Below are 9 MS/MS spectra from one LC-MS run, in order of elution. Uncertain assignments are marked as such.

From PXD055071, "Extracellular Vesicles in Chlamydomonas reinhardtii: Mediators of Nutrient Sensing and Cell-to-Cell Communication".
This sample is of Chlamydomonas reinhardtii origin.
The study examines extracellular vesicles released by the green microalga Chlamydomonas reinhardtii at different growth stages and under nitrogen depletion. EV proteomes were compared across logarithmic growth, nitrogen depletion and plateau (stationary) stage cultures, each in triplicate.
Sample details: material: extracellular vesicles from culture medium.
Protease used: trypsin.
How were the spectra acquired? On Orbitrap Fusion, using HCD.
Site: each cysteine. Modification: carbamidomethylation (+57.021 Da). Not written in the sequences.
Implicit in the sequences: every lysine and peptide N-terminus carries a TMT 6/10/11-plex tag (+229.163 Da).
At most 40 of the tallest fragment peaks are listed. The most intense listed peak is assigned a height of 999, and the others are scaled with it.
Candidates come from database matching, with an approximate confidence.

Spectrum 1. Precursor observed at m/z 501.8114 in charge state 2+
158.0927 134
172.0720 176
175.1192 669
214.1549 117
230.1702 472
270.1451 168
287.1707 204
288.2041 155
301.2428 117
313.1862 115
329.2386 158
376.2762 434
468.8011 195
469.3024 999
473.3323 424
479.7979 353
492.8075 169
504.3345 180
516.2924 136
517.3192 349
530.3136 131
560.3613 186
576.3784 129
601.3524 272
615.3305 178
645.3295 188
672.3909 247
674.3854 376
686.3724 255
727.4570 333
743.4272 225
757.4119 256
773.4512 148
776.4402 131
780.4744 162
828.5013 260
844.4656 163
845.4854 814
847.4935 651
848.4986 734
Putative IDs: unassigned
Precursor neutral mass: 1001.608 Da

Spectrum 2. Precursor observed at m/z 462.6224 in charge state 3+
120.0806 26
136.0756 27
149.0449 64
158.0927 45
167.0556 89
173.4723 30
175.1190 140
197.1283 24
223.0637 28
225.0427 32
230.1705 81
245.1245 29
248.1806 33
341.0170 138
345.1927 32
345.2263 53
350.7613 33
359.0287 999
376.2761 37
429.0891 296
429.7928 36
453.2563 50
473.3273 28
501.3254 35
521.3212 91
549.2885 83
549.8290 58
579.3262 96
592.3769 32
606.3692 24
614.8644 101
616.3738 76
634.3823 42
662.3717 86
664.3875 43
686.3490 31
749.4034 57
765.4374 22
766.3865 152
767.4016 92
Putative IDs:
* LKPEDGLR	tentative, 50%
Precursor neutral mass: 1384.845 Da
Identified fragments: 175.1190 (y1) | 345.2263 (y3) | 686.3490 (y6) | 350.7613 (b2^2+) | 521.3212 (b5^2+) | 549.8290 (b6^2+) | 606.3692 (b7^2+) | 158.0927 (y1-17) | 230.1705 (intact tag)

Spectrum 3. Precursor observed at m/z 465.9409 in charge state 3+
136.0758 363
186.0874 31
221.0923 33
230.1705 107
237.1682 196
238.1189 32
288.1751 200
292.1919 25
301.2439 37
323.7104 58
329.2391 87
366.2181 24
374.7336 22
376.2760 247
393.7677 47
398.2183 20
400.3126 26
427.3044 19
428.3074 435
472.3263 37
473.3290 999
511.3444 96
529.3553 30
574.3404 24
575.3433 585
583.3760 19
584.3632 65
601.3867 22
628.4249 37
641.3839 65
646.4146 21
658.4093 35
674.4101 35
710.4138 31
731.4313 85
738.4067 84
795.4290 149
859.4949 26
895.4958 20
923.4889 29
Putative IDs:
* VVM[Oxidation]YGQPK	firm, 99%
PTMs: oxidation on M3; Share of listed intensity explained: 86%; Protein's organism: Chlamydomonas reinhardtii; Precursor neutral mass: 1394.801 Da
Identified fragments: 376.2760 (y1) | 473.3290 (y2) | 237.1682 (y2^2+) | 601.3867 (y3) | 658.4093 (y4) | 329.2391 (b1) | 428.3074 (b2) | 575.3433 (b3) | 738.4067 (b4) | 795.4290 (b5) | 923.4889 (b6) | 583.3760 (y3-18) | 584.3632 (y3-17) | 641.3839 (y4-17) | 511.3444 (b3-64) | 674.4101 (b4-64) | 731.4313 (b5-64) | 301.2439 (a1) | 400.3126 (a2) | 710.4138 (a4) | 895.4958 (a6) | 186.0874 (int GQ) | 221.0923 (int YG) | 136.0758 (imm(Y)) | 230.1705 (intact tag)

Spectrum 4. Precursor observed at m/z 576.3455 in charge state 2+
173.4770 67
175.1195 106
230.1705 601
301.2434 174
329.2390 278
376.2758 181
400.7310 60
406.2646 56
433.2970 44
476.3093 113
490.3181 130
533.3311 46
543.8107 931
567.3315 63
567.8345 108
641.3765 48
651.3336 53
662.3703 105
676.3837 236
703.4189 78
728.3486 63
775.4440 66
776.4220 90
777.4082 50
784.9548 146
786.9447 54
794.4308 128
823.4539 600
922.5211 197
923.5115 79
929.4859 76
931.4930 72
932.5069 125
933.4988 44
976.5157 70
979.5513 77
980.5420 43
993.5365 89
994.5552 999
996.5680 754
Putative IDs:
* VDAFGGK	speculative, 35%
Precursor neutral mass: 1150.676 Da
Identified fragments: 376.2758 (y1) | 433.2970 (y2) | 490.3181 (y3) | 823.4539 (y6) | 329.2390 (b1) | 662.3703 (b4) | 301.2434 (a1) | 567.8345 (p-17^2+) | 230.1705 (intact tag)

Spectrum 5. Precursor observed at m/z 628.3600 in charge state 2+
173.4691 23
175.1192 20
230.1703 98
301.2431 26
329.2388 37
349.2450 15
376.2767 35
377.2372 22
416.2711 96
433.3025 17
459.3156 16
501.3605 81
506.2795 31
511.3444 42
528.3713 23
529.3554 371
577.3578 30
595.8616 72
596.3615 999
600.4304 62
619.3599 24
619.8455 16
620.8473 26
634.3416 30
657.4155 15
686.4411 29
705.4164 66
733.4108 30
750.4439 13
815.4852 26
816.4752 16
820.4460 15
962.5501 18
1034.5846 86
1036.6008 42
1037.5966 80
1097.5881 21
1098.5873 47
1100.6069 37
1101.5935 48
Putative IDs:
* FEGAVM[Oxidation]K	fair, 75%
Precursor neutral mass: 1254.705 Da
Identified fragments: 376.2767 (y1) | 750.4439 (y5) | 377.2372 (b1) | 506.2795 (b2) | 634.3416 (b4) | 733.4108 (b5) | 459.3156 (y2-64) | 686.4411 (y5-64) | 815.4852 (y6-64) | 349.2450 (a1) | 705.4164 (a5) | 596.3615 (p-64^2+) | 619.3599 (p-18^2+) | 619.8455 (p-17^2+) | 230.1703 (intact tag)

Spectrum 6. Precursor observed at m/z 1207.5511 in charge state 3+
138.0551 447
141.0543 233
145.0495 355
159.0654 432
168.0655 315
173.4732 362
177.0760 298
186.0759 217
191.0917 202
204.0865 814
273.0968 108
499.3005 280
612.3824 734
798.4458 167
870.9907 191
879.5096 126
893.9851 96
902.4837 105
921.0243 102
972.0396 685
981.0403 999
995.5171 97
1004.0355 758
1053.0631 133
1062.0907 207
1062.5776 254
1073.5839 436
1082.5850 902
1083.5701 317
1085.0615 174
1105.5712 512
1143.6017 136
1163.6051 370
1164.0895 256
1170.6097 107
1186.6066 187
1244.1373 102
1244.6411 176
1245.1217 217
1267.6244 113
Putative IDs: unassigned
Precursor neutral mass: 3619.631 Da

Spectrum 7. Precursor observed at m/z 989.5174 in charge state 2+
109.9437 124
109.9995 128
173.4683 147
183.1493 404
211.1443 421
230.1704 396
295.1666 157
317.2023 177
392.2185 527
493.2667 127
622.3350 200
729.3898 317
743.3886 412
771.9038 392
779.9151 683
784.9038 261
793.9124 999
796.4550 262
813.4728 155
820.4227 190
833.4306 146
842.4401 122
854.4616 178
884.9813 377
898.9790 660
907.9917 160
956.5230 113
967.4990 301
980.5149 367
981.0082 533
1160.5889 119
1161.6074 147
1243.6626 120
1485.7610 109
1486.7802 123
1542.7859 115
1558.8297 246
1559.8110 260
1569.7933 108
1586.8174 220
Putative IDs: unassigned
Precursor neutral mass: 1977.020 Da

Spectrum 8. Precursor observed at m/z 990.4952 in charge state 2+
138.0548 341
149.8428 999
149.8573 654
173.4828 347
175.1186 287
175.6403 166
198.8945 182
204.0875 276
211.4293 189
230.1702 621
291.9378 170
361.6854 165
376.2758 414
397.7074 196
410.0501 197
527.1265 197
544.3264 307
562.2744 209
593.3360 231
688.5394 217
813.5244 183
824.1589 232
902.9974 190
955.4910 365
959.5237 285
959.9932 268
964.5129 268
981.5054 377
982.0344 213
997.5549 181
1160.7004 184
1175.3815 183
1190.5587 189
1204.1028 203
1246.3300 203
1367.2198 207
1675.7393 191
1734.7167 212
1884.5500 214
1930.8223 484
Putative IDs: unknown
Precursor neutral mass: 1978.976 Da

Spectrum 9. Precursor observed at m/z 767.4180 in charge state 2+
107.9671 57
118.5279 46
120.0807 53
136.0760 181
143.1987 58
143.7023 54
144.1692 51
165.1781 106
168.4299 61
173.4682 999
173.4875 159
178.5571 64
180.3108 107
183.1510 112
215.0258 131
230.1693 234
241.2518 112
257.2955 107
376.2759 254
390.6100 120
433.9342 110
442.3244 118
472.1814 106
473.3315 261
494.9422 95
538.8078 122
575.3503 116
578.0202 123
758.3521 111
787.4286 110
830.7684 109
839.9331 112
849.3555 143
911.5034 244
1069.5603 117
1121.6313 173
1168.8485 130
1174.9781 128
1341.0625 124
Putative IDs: unknown
Precursor neutral mass: 1532.821 Da